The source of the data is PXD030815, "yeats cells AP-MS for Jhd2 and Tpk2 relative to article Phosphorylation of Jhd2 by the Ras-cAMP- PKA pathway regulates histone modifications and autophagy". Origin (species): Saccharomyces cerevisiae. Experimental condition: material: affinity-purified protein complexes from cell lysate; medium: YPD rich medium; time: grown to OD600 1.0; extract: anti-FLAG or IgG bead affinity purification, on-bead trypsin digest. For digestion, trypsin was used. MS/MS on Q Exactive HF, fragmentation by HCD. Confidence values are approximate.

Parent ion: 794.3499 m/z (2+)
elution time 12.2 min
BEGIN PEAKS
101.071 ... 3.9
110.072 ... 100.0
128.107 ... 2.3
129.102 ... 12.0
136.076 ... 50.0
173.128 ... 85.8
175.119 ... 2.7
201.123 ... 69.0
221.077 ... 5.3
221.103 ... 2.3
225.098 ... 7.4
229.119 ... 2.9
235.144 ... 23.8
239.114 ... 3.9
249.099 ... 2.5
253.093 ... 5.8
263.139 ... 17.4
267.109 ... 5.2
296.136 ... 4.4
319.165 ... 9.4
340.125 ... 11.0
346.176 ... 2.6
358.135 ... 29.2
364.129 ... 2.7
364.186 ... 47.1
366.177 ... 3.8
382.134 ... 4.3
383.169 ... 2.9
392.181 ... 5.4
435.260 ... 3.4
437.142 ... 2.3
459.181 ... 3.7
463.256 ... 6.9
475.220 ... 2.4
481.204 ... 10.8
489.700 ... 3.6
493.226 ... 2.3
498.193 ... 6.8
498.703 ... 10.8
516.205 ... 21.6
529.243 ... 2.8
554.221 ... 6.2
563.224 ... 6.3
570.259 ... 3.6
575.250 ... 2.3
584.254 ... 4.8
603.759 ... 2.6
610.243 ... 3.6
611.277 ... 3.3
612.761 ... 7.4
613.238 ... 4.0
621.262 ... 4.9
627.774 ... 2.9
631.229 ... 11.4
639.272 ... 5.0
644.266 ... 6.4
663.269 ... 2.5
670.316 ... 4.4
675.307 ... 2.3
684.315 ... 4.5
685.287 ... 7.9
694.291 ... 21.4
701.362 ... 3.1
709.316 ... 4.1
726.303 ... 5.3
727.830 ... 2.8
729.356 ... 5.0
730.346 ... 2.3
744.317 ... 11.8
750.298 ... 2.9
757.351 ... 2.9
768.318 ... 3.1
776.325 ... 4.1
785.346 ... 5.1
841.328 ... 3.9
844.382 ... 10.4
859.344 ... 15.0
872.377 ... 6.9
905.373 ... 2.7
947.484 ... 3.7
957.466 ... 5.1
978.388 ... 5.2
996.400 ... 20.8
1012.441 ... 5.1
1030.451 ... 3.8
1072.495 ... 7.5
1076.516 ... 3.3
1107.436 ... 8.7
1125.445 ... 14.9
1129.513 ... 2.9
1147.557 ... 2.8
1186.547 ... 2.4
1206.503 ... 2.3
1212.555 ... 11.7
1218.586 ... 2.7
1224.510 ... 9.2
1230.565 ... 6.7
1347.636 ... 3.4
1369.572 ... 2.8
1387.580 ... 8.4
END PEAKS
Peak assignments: 221.077 [y2+ +SD], 358.135 [y3+ +H], 459.181 [y4+ +T], 516.205 [y5+ +G], 631.229 [y6+ +D], 744.317 [y7+ +I], 859.344 [y8+ +D], 996.400 [y9+ +H], 498.703 [y9++], 1125.445 [y10+ +E], 563.224 [y10++], 1224.510 [y11+ +V], 612.761 [y11++], 1387.580 [y12+ +Y], 694.291 [y12++], 201.123 [b2+ +TV], 364.186 [b3+ +Y], 463.256 [b4+ +V], 729.356 [b6+ +EH], 844.382 [b7+ +D], 957.466 [b8+ +I], 1072.495 [b9+ +D], 1129.513 [b10+ +G], 1230.565 [b11+ +T], 684.315 [b12++ +H], 727.830 [b13++ +S], 340.125 [y3-H2O+], 498.193 [y5-H2O+], 726.303 [y7-H2O+], 841.328 [y8-H2O+], 978.388 [y9-H2O+], 489.700 [y9-H2O++], 1107.436 [y10-H2O+], 554.221 [y10-H2O++], 1206.503 [y11-H2O+], 603.759 [y11-H2O++], 1369.572 [y12-H2O+], 685.287 [y12-H2O++], 346.176 [b3-H2O+], 1212.555 [b11-H2O+], 675.307 [b12-H2O++], 173.128 [a2+], 435.260 [a4+], 701.362 [a6+], 785.346 [p-H2O++], 221.103 [int. TH-H2O], 225.098 [int. HS], 229.119 [int. VE], 235.144 [int. VY-CO], 239.114 [int. TH], 249.099 [int. EH-H2O], 253.093 [int. HD], 263.139 [int. VY], 267.109 [int. EH], 296.136 [int. GTH], 366.177 [int. VEH], 382.134 [int. EHD], 383.169 [int. GTHS], 392.181 [int. YVE], 481.204 [int. VEHD], 529.243 [int. YVEH], 110.072 [imm(H)], 136.076 [imm(Y)]
Possible sequences: {"TVYVEHDIDGTHSD": "99%"}
Modified residues: none
Precursor mass error: +0.2 ppm
Cleavages seen: 12 of 13
Taxon: Saccharomyces cerevisiae
Neutral mass: 1586.685 Da
Order not fixed by the main ion series: T1-V2